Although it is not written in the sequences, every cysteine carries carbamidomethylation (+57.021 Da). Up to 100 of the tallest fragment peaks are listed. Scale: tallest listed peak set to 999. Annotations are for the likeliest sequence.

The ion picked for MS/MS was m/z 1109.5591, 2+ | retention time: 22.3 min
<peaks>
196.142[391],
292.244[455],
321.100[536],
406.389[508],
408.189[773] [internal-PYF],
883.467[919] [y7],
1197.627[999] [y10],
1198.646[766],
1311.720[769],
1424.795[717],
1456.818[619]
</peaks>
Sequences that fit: {"EEEPYFLISNLPYYIATR": "60%", "something unlisted": "40%"}
Precursor neutral mass: 2217.104 Da

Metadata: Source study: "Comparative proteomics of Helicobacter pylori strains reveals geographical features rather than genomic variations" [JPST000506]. Sample conditions: organism: Helicobacter pylori. For digestion, trypsin was used.